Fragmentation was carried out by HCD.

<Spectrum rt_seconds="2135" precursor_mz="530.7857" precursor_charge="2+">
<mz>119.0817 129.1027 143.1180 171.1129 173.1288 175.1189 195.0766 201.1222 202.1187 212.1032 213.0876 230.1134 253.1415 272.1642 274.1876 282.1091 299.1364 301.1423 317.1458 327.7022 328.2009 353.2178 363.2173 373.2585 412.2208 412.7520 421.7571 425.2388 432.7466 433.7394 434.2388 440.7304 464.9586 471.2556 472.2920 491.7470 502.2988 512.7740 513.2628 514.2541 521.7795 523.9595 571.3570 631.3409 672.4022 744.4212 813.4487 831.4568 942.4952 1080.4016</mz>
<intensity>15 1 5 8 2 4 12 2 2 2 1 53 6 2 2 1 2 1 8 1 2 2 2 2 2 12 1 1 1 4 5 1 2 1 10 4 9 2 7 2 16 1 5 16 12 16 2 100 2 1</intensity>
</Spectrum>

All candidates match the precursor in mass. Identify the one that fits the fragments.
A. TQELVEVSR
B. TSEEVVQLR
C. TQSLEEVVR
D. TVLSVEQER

Option: C; peptide: TQSLEEVVR.

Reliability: confident
Annotation:
- 173.13: int. SL-CO
- 175.12: y1+
- 201.12: int. SL
- 202.12: a2+
- 212.10: b2-H2O+
- 213.09: b2-NH3+
- 230.11: b2+
- 274.19: y2+
- 299.14: b3-H2O+
- 317.15: b3+
- 373.26: y3+
- 412.22: b4-H2O+
- 471.26: y8-H2O++
- 502.30: y4+
- 521.78: precursor-H2O++
- 631.34: y5+
- 744.42: y6+
- 813.45: y7-H2O+
- 831.46: y7+
- 942.50: y8-NH3+